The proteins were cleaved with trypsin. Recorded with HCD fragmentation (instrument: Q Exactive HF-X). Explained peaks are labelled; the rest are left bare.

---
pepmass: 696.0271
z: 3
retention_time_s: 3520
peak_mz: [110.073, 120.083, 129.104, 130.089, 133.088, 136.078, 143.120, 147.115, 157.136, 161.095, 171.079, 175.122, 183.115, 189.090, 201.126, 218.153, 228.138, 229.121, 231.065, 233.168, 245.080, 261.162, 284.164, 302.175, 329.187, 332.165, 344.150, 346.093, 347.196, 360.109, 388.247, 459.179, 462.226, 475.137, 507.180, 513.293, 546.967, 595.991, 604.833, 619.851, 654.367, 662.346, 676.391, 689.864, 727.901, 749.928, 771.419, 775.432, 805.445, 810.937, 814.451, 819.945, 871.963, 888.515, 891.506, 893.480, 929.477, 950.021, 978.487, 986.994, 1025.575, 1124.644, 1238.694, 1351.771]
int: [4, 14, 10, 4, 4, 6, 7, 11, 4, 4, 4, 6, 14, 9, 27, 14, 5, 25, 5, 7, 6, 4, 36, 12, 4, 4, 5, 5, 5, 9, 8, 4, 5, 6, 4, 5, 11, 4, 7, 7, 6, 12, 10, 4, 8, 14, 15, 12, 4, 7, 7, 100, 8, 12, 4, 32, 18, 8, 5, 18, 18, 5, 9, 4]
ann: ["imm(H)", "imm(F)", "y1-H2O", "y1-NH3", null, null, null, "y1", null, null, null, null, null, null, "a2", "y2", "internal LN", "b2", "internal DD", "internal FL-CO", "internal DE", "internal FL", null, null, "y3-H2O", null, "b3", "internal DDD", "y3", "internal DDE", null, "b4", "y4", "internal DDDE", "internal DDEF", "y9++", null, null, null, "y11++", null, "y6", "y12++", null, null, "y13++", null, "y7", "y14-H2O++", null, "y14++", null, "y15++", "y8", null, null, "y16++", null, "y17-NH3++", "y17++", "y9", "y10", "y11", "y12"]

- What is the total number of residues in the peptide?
  18 amino acid residues.

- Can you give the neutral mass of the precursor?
  Using (m/z − 1.00728) × 3, the mass is 2085.059 Da.

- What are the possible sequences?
  LDDDEFLNVHLLSLDEAK 99%

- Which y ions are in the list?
  y1, y2, y3, y4, y6, y7, y8, y9, y10, y11, y12, y13, y14, y15, y16 and y17.